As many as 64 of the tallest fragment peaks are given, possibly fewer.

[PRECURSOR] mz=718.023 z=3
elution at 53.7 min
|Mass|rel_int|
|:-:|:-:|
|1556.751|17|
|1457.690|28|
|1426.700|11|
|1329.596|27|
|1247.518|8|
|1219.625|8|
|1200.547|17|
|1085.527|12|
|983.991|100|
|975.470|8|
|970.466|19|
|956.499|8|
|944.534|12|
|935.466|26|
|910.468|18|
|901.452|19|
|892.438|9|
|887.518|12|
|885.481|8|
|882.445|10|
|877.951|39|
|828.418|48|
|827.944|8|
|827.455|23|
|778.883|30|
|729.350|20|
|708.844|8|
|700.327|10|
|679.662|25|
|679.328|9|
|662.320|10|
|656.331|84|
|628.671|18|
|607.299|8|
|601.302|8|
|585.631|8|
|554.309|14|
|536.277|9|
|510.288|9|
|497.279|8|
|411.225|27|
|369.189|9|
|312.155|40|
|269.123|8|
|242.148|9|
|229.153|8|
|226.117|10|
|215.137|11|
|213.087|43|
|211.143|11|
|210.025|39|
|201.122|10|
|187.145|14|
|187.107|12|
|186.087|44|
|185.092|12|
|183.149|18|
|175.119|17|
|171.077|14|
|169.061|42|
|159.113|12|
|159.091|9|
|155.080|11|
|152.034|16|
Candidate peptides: {"GQPDVVVKEDEEYKRVDF": 0.99}
Modifications: none
Molecular formula: C95H146N24O33
Explained intensity: 55%
Protein: Acetyl-CoA acetyltransferase, mitochondrial (ACAT1, P24752)
Assignments: [(1085.527, "y8"), (1200.547, "y9"), (1329.596, "y10"), (1457.690, "y11"), (729.350, "y11 2+"), (1556.751, "y12"), (778.883, "y12 2+"), (828.418, "y13 2+"), (877.951, "y14 2+"), (935.466, "y15 2+"), (983.991, "y16 2+"), (656.331, "y16 3+"), (186.087, "b2"), (975.470, "y16-NH3 2+"), (169.061, "b2-NH3"), (185.092, "int. PD-CO"), (213.087, "int. PD"), (226.117, "int. QP"), (312.155, "int. PDV"), (411.225, "int. PDVV")]

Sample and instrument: Sample source (organism): Homo sapiens. Recorded for this sample: material: lung tissue; clinical group: adjacent non-malignant lung tissue; method: nanoLC-MS/MS, Q Exactive Plus, data-dependent, label-free. Peptide fragmentation: HCD.